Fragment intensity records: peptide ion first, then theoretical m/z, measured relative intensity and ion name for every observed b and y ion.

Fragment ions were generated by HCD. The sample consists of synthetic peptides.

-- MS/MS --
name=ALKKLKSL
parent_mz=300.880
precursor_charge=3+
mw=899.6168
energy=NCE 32
Product m/z	Height	Annotation
132.102	49.0	y1
185.128	8.0	b2
219.134	31.0	y2
341.752	5.0	b6^2+
347.229	100.0	y3
358.755	26.0	y6^2+
415.297	5.0	y7^2+
460.313	29.0	y4
554.402	7.0	b5
588.408	70.0	y5
716.503	28.0	y6

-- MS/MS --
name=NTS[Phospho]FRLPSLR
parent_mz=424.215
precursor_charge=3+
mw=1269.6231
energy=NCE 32
Product m/z	Height	Annotation
175.119	34.0	y1
216.098	2.0	b2
236.648	29.0	y4^2+
288.203	9.0	y2
371.240	16.0	y6^2+
375.235	40.0	y3
444.774	65.0	y7^2+
472.288	100.0	y4
585.372	28.0	y5

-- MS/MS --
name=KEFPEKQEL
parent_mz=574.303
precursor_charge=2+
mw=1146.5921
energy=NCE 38
Product m/z	Height	Annotation
132.102	44.8	y1
258.145	51.7	b2
372.200	17.2	y6^2+
389.203	17.2	y3
405.213	65.5	b3
444.235	3.4	b7^2+
502.266	41.4	b4
508.756	10.3	b8^2+
517.298	65.5	y4
631.309	41.4	b5
646.341	13.8	y5
743.393	100.0	y6
887.462	10.3	b7
890.462	44.8	y7
1019.504	6.9	y8

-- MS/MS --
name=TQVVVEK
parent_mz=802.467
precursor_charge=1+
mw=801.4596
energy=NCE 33
Product m/z	Height	Annotation
147.113	10.0	y1
230.114	90.0	b2
276.155	14.0	y2
329.182	100.0	b3
375.224	30.0	y3
428.250	50.0	b4
474.292	22.0	y4
527.319	10.0	b5
573.361	13.0	y5
656.361	4.0	b6

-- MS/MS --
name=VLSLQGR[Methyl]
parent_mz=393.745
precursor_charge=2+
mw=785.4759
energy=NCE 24
Product m/z	Height	Annotation
213.160	19.0	b2
246.156	3.0	y2
287.669	1.0	y5^2+
300.192	3.0	b3
344.211	3.0	y6^2+
374.215	10.0	y3
487.299	9.0	y4
574.331	100.0	y5
687.415	12.0	y6

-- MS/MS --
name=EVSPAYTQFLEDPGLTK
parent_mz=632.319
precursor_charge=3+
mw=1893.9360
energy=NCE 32
Product m/z	Height	Annotation
147.113	5.0	y1
229.118	27.5	b2
258.163	17.5	y5^2+
316.150	5.0	b3
418.266	5.0	y4
484.240	15.0	b5
515.319	100.0	y5
630.346	12.5	y6
647.304	22.5	b6
748.351	7.5	b7
759.388	50.0	y7
790.404	12.5	y14^2+
833.920	5.0	y15^2+
872.472	25.0	y8
876.410	12.5	b8
1019.541	27.5	y9
1023.478	5.0	b9
1147.599	7.5	y10
1248.647	7.5	y11

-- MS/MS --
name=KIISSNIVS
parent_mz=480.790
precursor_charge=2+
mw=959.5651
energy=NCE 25
Product m/z	Height	Annotation
106.050	10.0	y1
205.118	13.0	y2
322.192	3.0	b6^2+
355.270	3.0	b3
378.734	9.0	b7^2+
428.269	2.0	b8^2+
643.377	38.0	b6
756.461	100.0	b7
855.530	15.0	b8

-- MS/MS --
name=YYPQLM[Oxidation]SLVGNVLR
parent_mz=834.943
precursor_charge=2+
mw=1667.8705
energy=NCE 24
Product m/z	Height	Annotation
327.134	2.0	b2
558.336	4.0	y5
657.404	3.0	y6
665.329	1.0	b5
671.879	100.0	y12^2+
753.411	3.0	y13^2+
857.520	3.0	y8
1004.556	3.0	y9
1117.640	3.0	y10
1342.751	5.0	y12

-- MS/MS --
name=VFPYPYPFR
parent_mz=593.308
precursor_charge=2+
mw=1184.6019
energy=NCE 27
Product m/z	Height	Annotation
175.119	3.0	y1
247.144	11.0	b2
340.182	15.0	y5^2+
344.197	1.0	b3
419.240	4.0	y3
421.713	5.0	y6^2+
470.240	30.0	y7^2+
582.303	3.0	y4
679.356	100.0	y5
842.420	6.0	y6
939.472	54.0	y7

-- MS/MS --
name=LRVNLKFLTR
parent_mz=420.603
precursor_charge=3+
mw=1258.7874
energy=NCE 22
Product m/z	Height	Annotation
175.119	4.0	y1
242.156	1.0	b4^2+
268.663	12.0	y4^2+
270.192	1.0	b2
276.167	8.0	y2
332.711	8.0	y5^2+
362.745	11.0	b6^2+
389.251	34.0	y3
436.279	18.0	b7^2+
483.304	17.0	b4
492.821	4.0	b8^2+
495.808	2.0	y8^2+
536.319	100.0	y4
543.345	3.0	b9^2+
596.388	60.0	b5
664.414	7.0	y5
724.483	14.0	b6

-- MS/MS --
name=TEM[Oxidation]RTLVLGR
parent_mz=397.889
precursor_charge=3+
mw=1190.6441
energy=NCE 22
Product m/z	Height	Annotation
173.116	3.0	y3^2+
175.119	3.0	y1
222.650	7.0	y4^2+
231.098	19.0	b2
232.140	19.0	y2
267.621	1.0	b4^2+
318.145	11.0	b5^2+
345.224	64.0	y3
374.687	18.0	b6^2+
407.767	6.0	y7^2+
424.221	8.0	b7^2+
444.293	56.0	y4
481.284	100.0	y8^2+
534.234	2.0	b4
545.805	54.0	y9^2+
557.377	7.0	y5
635.282	8.0	b5
748.366	19.0	b6
847.434	5.0	b7

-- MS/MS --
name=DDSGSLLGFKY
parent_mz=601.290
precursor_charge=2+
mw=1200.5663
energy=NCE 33
Product m/z	Height	Annotation
182.081	32.0	y1
231.061	99.0	b2
310.176	100.0	y2
318.093	13.0	b3
375.115	8.0	b4
457.245	22.0	y3
462.147	13.0	b5
486.263	2.0	y9^2+
514.266	93.0	y4
575.231	10.0	b6
627.350	64.0	y5
688.315	3.0	b7
740.434	31.0	y6
745.336	4.0	b8
827.466	30.0	y7
884.488	54.0	y8
892.405	2.0	b9
971.520	67.0	y9
1086.547	2.0	y10

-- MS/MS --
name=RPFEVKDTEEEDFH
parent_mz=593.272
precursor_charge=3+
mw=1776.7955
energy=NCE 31
Product m/z	Height	Annotation
156.077	100.0	y1
201.118	2.0	b3^2+
254.161	7.0	b2
303.145	75.0	y2
401.230	7.0	b3
418.172	12.0	y3
436.735	42.0	b7^2+
487.259	14.0	b8^2+
530.272	59.0	b4
547.215	13.0	y4
551.780	7.0	b9^2+
575.238	9.0	y9^2+
616.301	10.0	b10^2+
624.773	9.0	y10^2+
629.341	57.0	b5
676.257	26.0	y5
680.823	9.0	b11^2+
738.336	71.0	b12^2+
757.436	17.0	b6
805.300	18.0	y6
811.354	5.0	y13^2+
811.870	15.0	b13^2+
872.462	11.0	b7
906.348	18.0	y7
1021.375	27.0	y8
1149.469	3.0	y9